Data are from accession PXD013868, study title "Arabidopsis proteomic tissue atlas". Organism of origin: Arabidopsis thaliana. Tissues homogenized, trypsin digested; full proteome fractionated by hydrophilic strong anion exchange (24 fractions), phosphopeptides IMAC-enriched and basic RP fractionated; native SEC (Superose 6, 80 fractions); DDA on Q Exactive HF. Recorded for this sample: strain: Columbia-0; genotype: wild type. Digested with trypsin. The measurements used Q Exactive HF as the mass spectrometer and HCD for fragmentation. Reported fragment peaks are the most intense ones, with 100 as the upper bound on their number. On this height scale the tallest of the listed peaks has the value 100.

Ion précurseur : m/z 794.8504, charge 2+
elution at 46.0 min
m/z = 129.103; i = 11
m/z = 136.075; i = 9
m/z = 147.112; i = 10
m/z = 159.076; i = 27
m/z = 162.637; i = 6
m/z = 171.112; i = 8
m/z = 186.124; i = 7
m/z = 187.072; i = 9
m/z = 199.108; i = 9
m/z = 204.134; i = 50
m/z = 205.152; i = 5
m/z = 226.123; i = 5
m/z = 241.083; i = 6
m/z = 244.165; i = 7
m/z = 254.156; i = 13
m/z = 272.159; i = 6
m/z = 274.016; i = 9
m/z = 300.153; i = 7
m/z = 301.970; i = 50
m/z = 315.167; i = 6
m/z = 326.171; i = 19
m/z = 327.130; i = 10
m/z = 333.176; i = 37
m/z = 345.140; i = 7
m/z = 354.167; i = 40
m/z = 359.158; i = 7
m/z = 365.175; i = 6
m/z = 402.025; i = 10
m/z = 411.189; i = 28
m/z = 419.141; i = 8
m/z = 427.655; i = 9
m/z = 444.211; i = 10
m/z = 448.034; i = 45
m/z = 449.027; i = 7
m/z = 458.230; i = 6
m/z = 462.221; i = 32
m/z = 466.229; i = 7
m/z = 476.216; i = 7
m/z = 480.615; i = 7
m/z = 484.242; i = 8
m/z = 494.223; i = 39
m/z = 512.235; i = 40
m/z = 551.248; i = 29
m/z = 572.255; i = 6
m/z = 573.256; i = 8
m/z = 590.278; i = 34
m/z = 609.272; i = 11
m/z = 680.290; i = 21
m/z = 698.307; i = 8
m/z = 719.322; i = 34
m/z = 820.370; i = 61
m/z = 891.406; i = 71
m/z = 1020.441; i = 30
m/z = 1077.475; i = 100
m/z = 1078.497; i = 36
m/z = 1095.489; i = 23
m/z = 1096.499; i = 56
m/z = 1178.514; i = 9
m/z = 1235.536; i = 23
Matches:
1. [-17.0265]-QEIGTGEATEQEEGK (confident, 99%)
Formula: C64H101N17O30
Calculated monoisotopic mass: 1587.6900 Da
Precursor mass error: -2.4 ppm
Backbone bonds with an ion: 13 of 14
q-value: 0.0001
Precursor neutral mass: 1587.686 Da
Order not fixed by the main ion series: Q1-E2
Matched peaks:
y1	147.112
y2	204.134
y3	333.176
y4	462.221
y5	590.278
y6	719.322
y7	820.370
y8	891.406
y9	1020.441
y10	1077.475
y11	1178.514
y12	1235.536
b2	241.083
b3	354.167
b4	411.189
b5	512.235
b7	698.307
y1-H2O	129.103
y2-H2O	186.124
y3-H2O	315.167
y4-H2O	444.211
y5-NH3	573.256
y12-H2O²⁺	609.272
b5-H2O	494.223
b6-H2O	551.248
b7-H2O	680.290
a3	326.171
a5	484.242
int(GT)	159.076
int(IG)	171.112
int(GE)	187.072
int(IGT)	272.159
int(GTGE)	345.140
int(TEQ)	359.158